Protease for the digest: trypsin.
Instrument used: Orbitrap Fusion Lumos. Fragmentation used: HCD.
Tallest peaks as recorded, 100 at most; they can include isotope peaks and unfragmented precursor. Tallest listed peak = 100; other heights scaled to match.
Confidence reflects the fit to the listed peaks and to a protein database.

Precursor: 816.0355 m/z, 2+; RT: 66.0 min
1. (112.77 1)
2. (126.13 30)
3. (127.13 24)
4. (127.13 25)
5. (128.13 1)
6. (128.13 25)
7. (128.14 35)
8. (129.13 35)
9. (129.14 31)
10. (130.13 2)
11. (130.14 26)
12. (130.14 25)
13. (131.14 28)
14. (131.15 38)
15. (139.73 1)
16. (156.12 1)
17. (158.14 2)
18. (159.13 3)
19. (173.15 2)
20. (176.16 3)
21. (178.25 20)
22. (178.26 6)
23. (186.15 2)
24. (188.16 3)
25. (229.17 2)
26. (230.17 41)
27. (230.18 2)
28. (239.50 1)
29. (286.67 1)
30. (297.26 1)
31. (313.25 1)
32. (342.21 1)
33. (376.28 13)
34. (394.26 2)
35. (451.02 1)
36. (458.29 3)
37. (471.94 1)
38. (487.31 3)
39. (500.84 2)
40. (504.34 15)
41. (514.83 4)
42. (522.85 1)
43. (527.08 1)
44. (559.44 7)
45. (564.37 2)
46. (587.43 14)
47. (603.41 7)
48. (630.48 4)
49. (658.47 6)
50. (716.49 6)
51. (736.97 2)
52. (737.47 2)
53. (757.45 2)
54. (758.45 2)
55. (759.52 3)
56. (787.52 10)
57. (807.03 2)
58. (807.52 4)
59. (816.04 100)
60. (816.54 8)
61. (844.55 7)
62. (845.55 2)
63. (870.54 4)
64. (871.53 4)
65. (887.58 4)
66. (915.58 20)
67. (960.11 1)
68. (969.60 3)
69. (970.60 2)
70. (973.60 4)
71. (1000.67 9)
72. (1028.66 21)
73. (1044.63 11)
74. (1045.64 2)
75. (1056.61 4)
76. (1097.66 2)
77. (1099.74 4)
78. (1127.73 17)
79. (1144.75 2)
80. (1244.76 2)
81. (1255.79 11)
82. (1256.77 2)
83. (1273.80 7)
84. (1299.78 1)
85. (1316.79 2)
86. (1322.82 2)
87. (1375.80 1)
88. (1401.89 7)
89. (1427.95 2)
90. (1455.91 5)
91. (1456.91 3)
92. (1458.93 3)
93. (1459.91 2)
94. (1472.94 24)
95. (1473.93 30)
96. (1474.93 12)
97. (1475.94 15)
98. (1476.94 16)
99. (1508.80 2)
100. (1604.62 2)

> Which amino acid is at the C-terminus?
K, that is, lysine.

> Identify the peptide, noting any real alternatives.
[TMT6plex]-K[TMT6plex]AEQLVQK[TMT6plex]
Probability: 99%

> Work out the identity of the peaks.
126.13 [reporter ion], 127.13 [reporter ion], 127.13 [reporter ion], 128.13 [reporter ion], 128.13 [reporter ion], 128.14 [reporter ion], 129.13 [reporter ion], 129.14 [reporter ion], 130.13 [reporter ion], 130.14 [reporter ion], 130.14 [reporter ion], 131.14 [reporter ion], 131.15 [reporter ion], 230.17 [cleaved tag], 376.28 [y1], 458.29 [b4^2], 487.31 [y2-17], 504.34 [y2], 514.83 [b5^2], 559.44 [a1], 564.37 [b6^2], 587.43 [b1], 603.41 [y3], 630.48 [a2], 658.47 [b2], 716.49 [y4], 759.52 [a3], 787.52 [b3], 807.03 [parent-18^2], 807.52 [parent-17^2], 816.04 [parent^2], 816.54 [parent^2 13C], 844.55 [y5], 845.55 [y5 13C], 887.58 [a4], 915.58 [b4], 973.60 [y6], 1000.67 [a5], 1028.66 [b5], 1044.63 [y7], 1045.64 [y7 13C], 1099.74 [a6], 1127.73 [b6], 1255.79 [b7]

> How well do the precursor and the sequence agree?
The calculated m/z equals 816.0266; accordingly, the error equals +10.9 ppm.